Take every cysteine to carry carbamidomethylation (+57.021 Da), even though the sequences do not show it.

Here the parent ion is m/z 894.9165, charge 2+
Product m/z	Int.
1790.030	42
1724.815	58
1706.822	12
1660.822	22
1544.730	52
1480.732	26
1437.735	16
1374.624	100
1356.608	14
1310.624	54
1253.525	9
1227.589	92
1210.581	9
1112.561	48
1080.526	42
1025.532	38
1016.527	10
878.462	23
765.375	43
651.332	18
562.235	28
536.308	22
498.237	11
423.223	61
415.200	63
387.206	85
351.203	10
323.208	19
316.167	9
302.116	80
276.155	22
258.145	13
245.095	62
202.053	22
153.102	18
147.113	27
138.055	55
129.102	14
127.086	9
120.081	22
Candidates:
1) (+43.01)-AMGIM(+15.99)NSFINDIFEK: leaning
Measured neutral mass: 1787.818 Da
Interpreted peaks: 120.08 immonium F, 129.10 y1-18, 147.11 y1, 258.15 y2-18, 276.16 y2, 423.22 y3, 536.31 y4, 651.33 y5, 765.38 y6, 878.46 y7, 1025.53 y8, 1112.56 y9, 1253.53 b11, 1356.61 y11-17

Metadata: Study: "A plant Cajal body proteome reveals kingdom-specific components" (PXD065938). The sample was prepared from Nicotiana benthamiana. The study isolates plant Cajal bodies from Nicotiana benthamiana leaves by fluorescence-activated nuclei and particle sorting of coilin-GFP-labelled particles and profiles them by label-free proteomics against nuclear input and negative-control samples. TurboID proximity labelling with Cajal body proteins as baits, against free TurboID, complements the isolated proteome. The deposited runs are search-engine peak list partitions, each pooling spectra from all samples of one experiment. Conditions of this sample: material: leaf nuclear fractions and isolated Cajal bodies; extract: fluorescence-activated sorted nuclei and particles, crosslink reversed; method: label-free, Orbitrap Exploris 480, top20 HCD; pooled peak list. The protease here was trypsin. Fragment m/z values are singly charged equivalents where a charge could be assigned, and as recorded otherwise.